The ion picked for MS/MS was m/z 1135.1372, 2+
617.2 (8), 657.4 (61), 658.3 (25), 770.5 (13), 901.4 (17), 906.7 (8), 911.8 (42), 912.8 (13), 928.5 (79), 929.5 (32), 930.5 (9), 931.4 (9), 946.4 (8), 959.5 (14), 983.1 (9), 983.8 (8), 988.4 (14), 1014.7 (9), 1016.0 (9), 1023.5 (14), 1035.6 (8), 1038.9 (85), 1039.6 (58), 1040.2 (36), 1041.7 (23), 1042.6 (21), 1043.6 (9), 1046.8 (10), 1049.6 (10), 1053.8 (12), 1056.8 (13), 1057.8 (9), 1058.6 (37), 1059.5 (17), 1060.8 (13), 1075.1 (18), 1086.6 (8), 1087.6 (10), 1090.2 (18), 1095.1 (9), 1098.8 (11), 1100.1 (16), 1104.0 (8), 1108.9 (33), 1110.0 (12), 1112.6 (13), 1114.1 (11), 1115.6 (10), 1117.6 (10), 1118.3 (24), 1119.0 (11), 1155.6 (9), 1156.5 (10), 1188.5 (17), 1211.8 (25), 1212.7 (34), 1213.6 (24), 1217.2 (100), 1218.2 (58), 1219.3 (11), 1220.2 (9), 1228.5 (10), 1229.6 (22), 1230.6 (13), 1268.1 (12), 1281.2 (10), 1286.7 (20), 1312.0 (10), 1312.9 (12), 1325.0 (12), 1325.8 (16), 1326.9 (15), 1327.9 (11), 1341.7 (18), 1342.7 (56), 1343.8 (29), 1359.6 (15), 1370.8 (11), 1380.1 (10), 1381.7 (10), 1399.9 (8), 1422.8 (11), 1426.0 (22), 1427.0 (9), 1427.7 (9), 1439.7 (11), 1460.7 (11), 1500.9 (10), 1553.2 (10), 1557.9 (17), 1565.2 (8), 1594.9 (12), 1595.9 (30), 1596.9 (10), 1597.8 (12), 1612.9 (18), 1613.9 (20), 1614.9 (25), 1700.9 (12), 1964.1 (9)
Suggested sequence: VTQLQFQNVGLIGTLPASLNR
ID confidence: fairly confident, 90%
Close rivals: none found
Precursor error: +0.4 ppm
Intensity explained: 25%
Observed mass: 2268.260 Da
Peak identities: y9 928.5, y6 657.4, b9 1058.6, y9 iso1 929.5, b15-17 1595.9, y12 1211.8, y6 iso1 658.3, y10 1041.7, b15 iso1 1613.9, b12 1341.7, b15 1612.9, b9 iso1 1059.5, b8 959.5, y7 770.5, b15-18 1594.9, b15-17 iso1 1596.9, b13-17 1381.7, b10 1115.6, b19-17 1964.1

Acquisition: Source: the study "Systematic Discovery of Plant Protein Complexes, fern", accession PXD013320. The biological material was derived from Ceratopteris richardii. The digesting enzyme was trypsin. Acquisition instrument: Orbitrap Fusion. MS2 resolution: low (0.5 m/z tolerance).